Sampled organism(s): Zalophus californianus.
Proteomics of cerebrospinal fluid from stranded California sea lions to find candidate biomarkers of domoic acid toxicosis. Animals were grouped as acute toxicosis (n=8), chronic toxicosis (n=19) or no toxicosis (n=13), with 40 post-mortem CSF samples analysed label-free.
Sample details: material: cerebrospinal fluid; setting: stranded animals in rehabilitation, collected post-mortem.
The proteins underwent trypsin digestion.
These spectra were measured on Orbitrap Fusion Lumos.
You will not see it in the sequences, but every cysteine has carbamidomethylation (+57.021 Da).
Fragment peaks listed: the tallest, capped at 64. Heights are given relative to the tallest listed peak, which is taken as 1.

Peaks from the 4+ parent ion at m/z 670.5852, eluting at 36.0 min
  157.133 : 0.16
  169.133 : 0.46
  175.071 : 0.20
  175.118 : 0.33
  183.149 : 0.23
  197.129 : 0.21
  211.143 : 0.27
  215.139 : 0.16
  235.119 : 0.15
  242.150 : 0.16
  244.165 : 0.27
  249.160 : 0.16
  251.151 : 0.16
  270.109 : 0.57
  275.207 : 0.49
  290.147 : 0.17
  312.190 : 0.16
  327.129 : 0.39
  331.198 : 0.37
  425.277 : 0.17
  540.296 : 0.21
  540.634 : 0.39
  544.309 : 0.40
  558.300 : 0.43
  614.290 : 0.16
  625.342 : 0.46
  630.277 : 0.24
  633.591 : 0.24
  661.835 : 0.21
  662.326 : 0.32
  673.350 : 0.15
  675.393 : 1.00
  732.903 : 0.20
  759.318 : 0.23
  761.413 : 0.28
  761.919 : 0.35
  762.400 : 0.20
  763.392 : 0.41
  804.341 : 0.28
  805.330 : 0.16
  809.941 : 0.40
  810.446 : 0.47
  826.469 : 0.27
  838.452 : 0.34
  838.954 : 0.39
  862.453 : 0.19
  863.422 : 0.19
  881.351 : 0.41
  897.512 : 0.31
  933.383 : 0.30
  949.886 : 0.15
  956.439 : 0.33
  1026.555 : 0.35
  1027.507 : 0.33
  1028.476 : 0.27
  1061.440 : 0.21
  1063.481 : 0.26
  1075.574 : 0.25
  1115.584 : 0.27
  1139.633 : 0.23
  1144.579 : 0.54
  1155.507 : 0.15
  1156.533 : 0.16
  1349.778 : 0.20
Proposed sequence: SSEAKDGEEAGPGDPLLEAGPKPGDKK, secure, 99%
Modifications: none | Chemical formula: C113H183N31O44 | Monoisotopic mass: 2678.3035 Da | Mass error: +3.0 ppm | Backbone bonds with an ion: 14 of 26 | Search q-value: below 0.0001 | Protein match: Hsp90 co-chaperone Cdc37 (CDC37, A0A6J2CL68) | Taxon: Zalophus californianus | Order not shown by the fragments: E3-E8, P15-L16, G20-K22, P23-D25
Ions assigned:
  157.133 : 0.16 ?
  169.133 : 0.46 ?
  175.071 : 0.20 b2+
  175.118 : 0.33 ?
  183.149 : 0.23 ?
  197.129 : 0.21 ?
  211.143 : 0.27 ?
  215.139 : 0.16 ?
  235.119 : 0.15 ?
  242.150 : 0.16 ?
  244.165 : 0.27 ?
  249.160 : 0.16 ?
  251.151 : 0.16 ?
  270.109 : 0.57 PGD internal
  275.207 : 0.49 y2+
  290.147 : 0.17 ?
  312.190 : 0.16 ?
  327.129 : 0.39 GPGD internal
  331.198 : 0.37 ?
  425.277 : 0.17 ?
  540.296 : 0.21 y16+++
  540.634 : 0.39 y16+++ isotope
  544.309 : 0.40 y5+
  558.300 : 0.43 ?
  614.290 : 0.16 ?
  625.342 : 0.46 ?
  630.277 : 0.24 ?
  633.591 : 0.24 ?
  661.835 : 0.21 ?
  662.326 : 0.32 ?
  673.350 : 0.15 ?
  675.393 : 1.00 y13++
  732.903 : 0.20 y14++
  759.318 : 0.23 ?
  761.413 : 0.28 y15++
  761.919 : 0.35 y15++ isotope
  762.400 : 0.20 ?
  763.392 : 0.41 ?
  804.341 : 0.28 b8+
  805.330 : 0.16 ?
  809.941 : 0.40 y16++
  810.446 : 0.47 y16++ isotope
  826.469 : 0.27 y8+
  838.452 : 0.34 y17++
  838.954 : 0.39 y17++ isotope
  862.453 : 0.19 ?
  863.422 : 0.19 ?
  881.351 : 0.41 ?
  897.512 : 0.31 y9+
  933.383 : 0.30 b9+
  949.886 : 0.15 ?
  956.439 : 0.33 ?
  1026.555 : 0.35 y10+
  1027.507 : 0.33 ?
  1028.476 : 0.27 ?
  1061.440 : 0.21 b11+
  1063.481 : 0.26 ?
  1075.574 : 0.25 ?
  1115.584 : 0.27 ?
  1139.633 : 0.23 y11+
  1144.579 : 0.54 y23-NH3++
  1155.507 : 0.15 ?
  1156.533 : 0.16 ?
  1349.778 : 0.20 y13+